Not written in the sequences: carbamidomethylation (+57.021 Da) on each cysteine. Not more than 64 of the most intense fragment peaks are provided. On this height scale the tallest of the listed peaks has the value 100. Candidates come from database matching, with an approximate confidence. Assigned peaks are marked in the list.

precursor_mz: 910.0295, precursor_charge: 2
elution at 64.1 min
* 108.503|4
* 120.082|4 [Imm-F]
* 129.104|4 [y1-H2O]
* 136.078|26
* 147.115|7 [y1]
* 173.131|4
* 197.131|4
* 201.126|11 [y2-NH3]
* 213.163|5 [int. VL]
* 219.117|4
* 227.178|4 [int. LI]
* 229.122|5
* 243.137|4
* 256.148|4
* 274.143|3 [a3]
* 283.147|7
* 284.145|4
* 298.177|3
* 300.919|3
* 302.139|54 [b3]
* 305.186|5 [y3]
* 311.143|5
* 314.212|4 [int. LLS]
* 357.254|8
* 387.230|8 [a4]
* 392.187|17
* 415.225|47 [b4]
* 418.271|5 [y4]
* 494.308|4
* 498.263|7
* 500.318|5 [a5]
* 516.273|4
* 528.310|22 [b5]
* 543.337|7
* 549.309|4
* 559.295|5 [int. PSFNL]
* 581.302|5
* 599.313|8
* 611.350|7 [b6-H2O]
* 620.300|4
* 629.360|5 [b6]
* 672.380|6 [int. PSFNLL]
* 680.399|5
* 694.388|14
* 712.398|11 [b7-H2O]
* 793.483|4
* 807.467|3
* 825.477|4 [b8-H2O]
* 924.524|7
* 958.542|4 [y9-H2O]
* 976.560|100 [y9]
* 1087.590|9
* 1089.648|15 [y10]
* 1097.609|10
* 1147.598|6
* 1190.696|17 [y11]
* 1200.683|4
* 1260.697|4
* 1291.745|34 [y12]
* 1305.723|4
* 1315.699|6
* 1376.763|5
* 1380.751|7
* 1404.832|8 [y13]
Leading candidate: SDVLITTIPSFNLLSAK (99%)
Modifications: none
Formula: C83H139N19O26
Monoisotopic mass: 1818.0139 Da
Precursor mass error: +16.8 ppm
Matched intensity: 64%
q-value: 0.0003
Protein match: Glycosyltransferase family 4 protein (CNY62_02900, A0A1D2KXV3)
Location: 114-130
Taxon: Brochothrix thermosphacta
Observed mass: 1818.044 Da
Residues whose order the peaks leave open: S1-V3, P9-L13, S15-A16
Probable second peptide in the scan: LDYLDLYMIHWPIK [z=2] - b2 = 229.12; y3 = 357.25; b3 = 392.19; y4 = 543.34; b5 = 620.30; y5 = 680.40; y6 = 793.48; y7 = 924.52; y8 = 1087.59; y9 = 1200.68; y10 = 1315.70

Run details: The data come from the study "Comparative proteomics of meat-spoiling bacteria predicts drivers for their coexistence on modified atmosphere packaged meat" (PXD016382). Digestion was done with trypsin. Setup: Q Exactive HF-X, HCD.